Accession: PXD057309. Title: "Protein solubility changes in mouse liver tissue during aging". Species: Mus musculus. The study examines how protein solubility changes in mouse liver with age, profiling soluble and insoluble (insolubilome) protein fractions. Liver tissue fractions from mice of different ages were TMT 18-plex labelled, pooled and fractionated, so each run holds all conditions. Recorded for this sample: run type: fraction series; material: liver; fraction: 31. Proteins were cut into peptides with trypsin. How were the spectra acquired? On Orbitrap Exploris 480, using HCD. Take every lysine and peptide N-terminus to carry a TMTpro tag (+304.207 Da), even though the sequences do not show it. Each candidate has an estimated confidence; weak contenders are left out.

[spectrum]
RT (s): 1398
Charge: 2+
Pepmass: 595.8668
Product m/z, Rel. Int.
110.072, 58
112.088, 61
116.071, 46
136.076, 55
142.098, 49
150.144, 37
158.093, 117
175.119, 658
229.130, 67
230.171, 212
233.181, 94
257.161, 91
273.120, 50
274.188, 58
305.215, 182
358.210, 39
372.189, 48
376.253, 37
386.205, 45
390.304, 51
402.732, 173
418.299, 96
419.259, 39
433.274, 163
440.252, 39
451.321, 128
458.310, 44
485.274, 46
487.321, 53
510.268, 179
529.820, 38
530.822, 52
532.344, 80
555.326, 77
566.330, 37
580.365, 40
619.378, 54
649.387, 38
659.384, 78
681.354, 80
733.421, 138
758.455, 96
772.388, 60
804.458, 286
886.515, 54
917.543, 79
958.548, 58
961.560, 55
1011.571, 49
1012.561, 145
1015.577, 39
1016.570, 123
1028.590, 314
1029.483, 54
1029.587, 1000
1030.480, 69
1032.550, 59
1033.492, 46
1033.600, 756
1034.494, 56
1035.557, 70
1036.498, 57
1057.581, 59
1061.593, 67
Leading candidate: QVSNAIVR
Estimated probability: 99%
Modifications: only the fixed ones; Calculated mass: 1189.7104 Da; Intensity explained: 33%; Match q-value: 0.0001; Source protein: Myeloperoxidase (Mpo, P11247); Organism: Mus musculus; Precursor neutral mass: 1189.719 Da
Peak assignments:
* 175.119 = y1
* 274.188 = y2
* 458.310 = y4
* 659.384 = y6
* 758.455 = y7
* 433.274 = b1
* 532.344 = b2
* 619.378 = b3
* 733.421 = b4
* 804.458 = b5
* 917.543 = b6
* 158.093 = y1-NH3
* 257.161 = y2-NH3
* 555.326 = y5-NH3
* 273.120 = internal-SNA
* 372.189 = internal-VSNA
* 386.205 = internal-SNAI
* 112.088 = immonium R-NH3
* 305.215 = tag ion